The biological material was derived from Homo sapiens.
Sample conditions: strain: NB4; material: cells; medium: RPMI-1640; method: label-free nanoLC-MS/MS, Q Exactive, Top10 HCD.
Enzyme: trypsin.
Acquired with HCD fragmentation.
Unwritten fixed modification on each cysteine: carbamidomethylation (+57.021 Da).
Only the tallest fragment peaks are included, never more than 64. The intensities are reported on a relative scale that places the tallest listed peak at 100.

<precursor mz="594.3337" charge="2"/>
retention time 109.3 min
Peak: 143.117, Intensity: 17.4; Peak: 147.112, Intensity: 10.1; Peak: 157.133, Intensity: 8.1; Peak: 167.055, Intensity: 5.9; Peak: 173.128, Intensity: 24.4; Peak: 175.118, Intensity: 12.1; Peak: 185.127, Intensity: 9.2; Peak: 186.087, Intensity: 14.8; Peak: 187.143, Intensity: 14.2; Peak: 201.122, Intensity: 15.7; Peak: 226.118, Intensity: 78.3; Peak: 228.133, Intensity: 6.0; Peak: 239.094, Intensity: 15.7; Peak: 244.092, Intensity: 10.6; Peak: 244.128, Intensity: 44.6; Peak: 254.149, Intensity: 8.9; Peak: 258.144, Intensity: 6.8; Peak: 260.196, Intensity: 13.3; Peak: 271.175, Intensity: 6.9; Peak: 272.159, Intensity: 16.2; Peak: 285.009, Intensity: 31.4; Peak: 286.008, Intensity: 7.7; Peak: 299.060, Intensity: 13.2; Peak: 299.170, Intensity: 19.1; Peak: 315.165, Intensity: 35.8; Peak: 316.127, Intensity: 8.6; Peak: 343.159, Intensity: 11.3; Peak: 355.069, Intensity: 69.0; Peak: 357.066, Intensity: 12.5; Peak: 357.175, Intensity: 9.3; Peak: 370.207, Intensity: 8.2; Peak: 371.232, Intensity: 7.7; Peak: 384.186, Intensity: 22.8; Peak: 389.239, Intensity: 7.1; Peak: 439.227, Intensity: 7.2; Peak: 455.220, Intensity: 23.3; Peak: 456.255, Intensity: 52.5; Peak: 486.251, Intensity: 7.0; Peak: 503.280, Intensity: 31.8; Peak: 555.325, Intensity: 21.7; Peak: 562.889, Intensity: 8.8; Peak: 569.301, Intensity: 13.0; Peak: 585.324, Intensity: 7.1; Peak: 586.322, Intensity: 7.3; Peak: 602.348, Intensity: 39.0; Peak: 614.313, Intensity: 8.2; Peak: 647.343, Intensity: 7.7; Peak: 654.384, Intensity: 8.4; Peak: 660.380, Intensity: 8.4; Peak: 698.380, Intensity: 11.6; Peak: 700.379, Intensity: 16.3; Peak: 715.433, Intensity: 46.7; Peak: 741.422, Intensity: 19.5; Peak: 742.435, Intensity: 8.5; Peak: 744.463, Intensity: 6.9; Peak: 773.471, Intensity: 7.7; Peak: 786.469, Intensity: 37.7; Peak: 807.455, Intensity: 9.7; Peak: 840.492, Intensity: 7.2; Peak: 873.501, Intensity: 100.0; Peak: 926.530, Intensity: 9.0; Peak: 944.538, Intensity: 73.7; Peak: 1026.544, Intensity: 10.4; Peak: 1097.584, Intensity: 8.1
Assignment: [Carbamyl]-SIASAIVNELK (99%)
Mods: carbamylation on the N-terminus
Monoisotopic mass: 1186.6558 Da
Cleavages seen: 9 of 10
Residues whose order the peaks leave open: S1-I2
Peak labels: y1 147.112 | int IA-CO 157.133 | int IA 185.127 | b2-H2O 226.118 | int NE 244.092 | b2 244.128 | int IAS-H2O 254.149 | y2 260.196 | int IAS 272.159 | b3 315.165 | int VNE 343.159 | int NEL 357.175 | y3-H2O 371.232 | b4-H2O 384.186 | y3 389.239 | b5-H2O 455.220 | y4-NH3 486.251 | y4 503.280 | precursor-H2O(2+) 585.324 | b6 586.322 | y5 602.348 | y6 715.433 | y7 786.469 | y8 873.501 | y9-H2O 926.530 | y9 944.538